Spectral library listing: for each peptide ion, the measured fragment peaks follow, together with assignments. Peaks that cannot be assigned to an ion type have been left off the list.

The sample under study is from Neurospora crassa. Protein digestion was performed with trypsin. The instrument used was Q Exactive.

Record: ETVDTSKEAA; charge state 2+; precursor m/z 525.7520
102.06 / 565 <a1>
143.08 / 249 <y2-H2O>
161.09 / 586 <y2>
203.10 / 540 <a2>
213.09 / 999 <b2-H2O>
231.10 / 227 <b2>
418.23 / 234 <y4>
505.26 / 305 <y5>
606.30 / 797 <y6>
721.34 / 197 <y7>
761.36 / 500 <b7>
Match confidence: very high

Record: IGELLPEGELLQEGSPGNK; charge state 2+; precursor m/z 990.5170
102.06 / 56 <imm. E>
129.10 / 42 <y1-H2O>
171.11 / 153 <b2>
269.12 / 35 <internal PGN>
272.16 / 102 <a3>
284.12 / 52 <internal PEG>
300.16 / 999 <b3>
385.25 / 239 <a4>
398.20 / 48 <y4-NH3>
413.17 / 91 <internal PEGE>
413.24 / 427 <b4>
415.23 / 319 <y4>
526.25 / 64 <internal PEGEL>
559.28 / 84 <y6>
639.34 / 53 <internal PEGELL>
688.32 / 76 <y7>
799.36 / 60 <y8-NH3>
816.38 / 57 <y8>
929.47 / 67 <y9>
1042.56 / 48 <y10>
1228.61 / 50 <y12>
1454.72 / 195 <y14>
Match confidence: very high

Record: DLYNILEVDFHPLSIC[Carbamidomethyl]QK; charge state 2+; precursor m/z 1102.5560
110.07 / 174 <imm. H>
120.08 / 77 <imm. F>
129.10 / 128 <y1-H2O>
136.08 / 983 <imm. Y>
147.11 / 70 <y1>
200.14 / 173 <internal NI-CO>
201.12 / 478 <a2>
228.13 / 148 <internal NI>
229.12 / 573 <b2>
243.13 / 85 <internal LE>
250.12 / 99 <internal YN-CO>
257.16 / 67 <y2-H2O>
258.14 / 112 <y2-NH3>
275.17 / 52 <y2>
278.11 / 712 <internal YN>
280.17 / 53 <internal PLS-H2O>
285.14 / 59 <internal FH>
289.10 / 117 <internal C[Carbamidomethyl]Q>
298.18 / 67 <internal PLS>
341.22 / 62 <internal NIL>
374.17 / 80 <b3-H2O>
391.20 / 231 <internal LYN>
392.18 / 394 <b3>
400.16 / 61 <internal DFH>
418.17 / 73 <y3-NH3>
435.20 / 390 <y3>
478.23 / 59 <a4>
489.20 / 93 <b4-NH3>
506.23 / 531 <b4>
548.28 / 100 <y4>
591.32 / 95 <a5>
602.29 / 125 <b5-NH3>
619.31 / 361 <b5>
635.32 / 228 <y5>
699.35 / 60 <internal PLSIC[Carbamidomethyl]Q>
715.36 / 58 <b6-NH3>
748.41 / 68 <y6>
827.44 / 59 <y7-H2O>
845.46 / 999 <y7>
964.51 / 99 <y8-H2O>
1129.58 / 143 <y9>
1244.61 / 148 <y10>
1343.68 / 115 <y11>
1472.72 / 100 <y12>
1585.80 / 114 <y13>
Match confidence: very high